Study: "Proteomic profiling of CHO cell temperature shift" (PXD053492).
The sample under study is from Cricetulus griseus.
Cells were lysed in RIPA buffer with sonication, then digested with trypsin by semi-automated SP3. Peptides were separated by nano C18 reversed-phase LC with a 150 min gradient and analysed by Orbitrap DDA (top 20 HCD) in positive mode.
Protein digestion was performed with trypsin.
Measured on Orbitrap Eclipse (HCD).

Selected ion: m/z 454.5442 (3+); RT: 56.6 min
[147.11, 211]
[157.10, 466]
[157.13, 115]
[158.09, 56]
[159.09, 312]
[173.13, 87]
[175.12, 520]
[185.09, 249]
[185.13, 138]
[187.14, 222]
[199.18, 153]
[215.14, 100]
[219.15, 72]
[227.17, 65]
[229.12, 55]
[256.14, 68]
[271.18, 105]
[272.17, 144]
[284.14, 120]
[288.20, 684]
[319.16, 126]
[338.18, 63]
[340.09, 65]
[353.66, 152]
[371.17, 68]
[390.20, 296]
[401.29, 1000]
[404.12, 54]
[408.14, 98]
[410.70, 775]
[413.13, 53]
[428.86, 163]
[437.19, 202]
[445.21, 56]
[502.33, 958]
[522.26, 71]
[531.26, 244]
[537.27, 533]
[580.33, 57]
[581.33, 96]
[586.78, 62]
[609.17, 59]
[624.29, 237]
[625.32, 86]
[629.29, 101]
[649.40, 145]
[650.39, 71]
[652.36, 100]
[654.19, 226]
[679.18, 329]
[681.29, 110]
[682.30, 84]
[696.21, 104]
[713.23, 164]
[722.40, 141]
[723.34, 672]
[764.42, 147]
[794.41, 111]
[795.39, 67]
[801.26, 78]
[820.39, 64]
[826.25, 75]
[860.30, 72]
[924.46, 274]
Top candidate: NGEHC(cam)DFTILR (0.99)
Modified residues: carbamidomethylation on C5 | Precursor mass error: -6.3 ppm | Explained intensity: 39% | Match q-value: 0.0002 | Order taken from the database: G2-E3
Peak labels: 158.09: y1-NH3, 175.12: y1, 271.18: y2-NH3, 288.20: y2, 401.29: y3, 413.13: int HC(cam)D, 502.33: y4, 522.26: y8-H2O^2, 531.26: y8^2, 586.78: y9-H2O^2, 624.29: y10^2, 649.40: y5, 696.21: b6-NH3, 713.23: b6, 764.42: y6, 860.30: b7, 924.46: y7